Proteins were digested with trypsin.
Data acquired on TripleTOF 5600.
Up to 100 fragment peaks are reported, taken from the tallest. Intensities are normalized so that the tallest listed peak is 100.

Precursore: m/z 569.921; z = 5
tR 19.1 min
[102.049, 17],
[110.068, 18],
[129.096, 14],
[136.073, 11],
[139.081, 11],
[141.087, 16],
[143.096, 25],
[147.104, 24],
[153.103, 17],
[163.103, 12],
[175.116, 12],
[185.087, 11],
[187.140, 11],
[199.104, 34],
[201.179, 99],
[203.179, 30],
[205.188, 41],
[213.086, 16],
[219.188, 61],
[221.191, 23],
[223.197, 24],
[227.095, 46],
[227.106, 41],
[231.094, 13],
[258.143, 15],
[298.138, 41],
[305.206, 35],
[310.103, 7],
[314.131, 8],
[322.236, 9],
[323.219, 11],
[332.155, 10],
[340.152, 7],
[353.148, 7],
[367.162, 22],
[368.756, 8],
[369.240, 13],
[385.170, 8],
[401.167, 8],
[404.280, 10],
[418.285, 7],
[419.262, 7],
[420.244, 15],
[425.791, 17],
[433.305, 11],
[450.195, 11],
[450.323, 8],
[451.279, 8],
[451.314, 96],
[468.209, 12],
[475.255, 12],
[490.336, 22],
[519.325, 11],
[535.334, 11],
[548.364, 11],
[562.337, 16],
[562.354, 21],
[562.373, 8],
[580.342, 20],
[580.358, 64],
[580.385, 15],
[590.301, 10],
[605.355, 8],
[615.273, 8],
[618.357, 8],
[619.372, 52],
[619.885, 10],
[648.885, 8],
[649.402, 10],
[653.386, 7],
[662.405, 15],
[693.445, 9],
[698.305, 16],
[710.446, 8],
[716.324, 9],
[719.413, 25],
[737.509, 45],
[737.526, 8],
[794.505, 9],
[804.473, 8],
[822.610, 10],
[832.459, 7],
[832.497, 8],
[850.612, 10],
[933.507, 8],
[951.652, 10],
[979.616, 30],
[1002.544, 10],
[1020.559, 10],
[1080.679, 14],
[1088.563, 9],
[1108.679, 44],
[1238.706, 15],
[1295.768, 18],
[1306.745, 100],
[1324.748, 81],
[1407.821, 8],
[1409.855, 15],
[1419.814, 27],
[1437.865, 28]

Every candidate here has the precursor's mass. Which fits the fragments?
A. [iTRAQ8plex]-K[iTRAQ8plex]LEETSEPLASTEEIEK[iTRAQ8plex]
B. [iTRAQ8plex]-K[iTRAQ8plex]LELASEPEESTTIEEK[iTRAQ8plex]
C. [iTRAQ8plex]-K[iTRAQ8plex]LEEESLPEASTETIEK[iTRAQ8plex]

C; [iTRAQ8plex]-K[iTRAQ8plex]LEEESLPEASTETIEK[iTRAQ8plex]. The number of matched b and y ions is 7 for A, 4 for B and 12 for C.

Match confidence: confident
Ions assigned: y1+ (451.314), y2+ (580.358), y3+ (693.445), y4+ (794.505), b1+ (737.509), b2+ (850.612), b4+ (1108.679), b5++ (619.372), b6+ (1324.748), b7+ (1437.865), b7++ (719.413), b9++ (832.459), y1-H2O+ (433.305), y2-H2O+ (562.354), b6-H2O+ (1306.745), b7-H2O+ (1419.814), a2+ (822.610), a3+ (951.652), a4+ (1080.679), int. PEA (298.138), int. PEAS (385.170)